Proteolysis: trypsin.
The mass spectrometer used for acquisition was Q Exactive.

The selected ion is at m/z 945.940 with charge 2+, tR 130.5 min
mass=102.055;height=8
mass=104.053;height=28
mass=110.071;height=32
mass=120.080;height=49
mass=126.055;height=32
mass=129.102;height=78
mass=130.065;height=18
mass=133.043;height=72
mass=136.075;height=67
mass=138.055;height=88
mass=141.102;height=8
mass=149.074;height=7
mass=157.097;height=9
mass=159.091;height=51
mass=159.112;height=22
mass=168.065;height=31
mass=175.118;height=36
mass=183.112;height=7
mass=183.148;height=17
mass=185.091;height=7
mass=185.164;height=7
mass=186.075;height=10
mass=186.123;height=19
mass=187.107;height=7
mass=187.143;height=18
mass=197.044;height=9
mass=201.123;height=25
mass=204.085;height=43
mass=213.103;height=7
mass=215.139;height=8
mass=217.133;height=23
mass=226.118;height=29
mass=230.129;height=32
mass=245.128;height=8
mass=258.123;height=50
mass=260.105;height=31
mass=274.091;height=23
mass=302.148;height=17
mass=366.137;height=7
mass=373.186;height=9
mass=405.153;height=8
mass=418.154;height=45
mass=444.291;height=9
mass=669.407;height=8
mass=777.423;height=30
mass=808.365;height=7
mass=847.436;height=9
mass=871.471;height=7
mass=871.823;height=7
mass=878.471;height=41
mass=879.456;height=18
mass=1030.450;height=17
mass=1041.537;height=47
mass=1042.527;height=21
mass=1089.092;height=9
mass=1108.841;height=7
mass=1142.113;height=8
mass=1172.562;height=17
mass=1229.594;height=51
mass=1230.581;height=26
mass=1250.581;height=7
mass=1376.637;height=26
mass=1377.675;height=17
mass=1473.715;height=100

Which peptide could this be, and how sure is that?
WAC[Carbamidomethyl]PFGMYTGFELGVR
Estimated confidence: 99%

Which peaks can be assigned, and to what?
175.12 y1; 444.29 y4; 777.42 y7; 878.47 y8; 1041.54 y9; 1229.59 y11; 1473.72 y13; 258.12 b2; 418.15 b3; 808.37 y14-H2O++; 230.13 a2; 129.10 internal-GV-CO; 157.10 internal-GV; 217.13 internal-PF-CO; 245.13 internal-PF; 302.15 internal-PFG; 102.06 Imm-E; 104.05 Imm-M; 120.08 Imm-F; 133.04 Imm-C(cam); 136.08 Imm-Y; 159.09 Imm-W

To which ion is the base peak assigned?
The m/z 1473.715 peak is y13, meaning the last 13 residues (PFGMYTGFELGVR), charge 1+.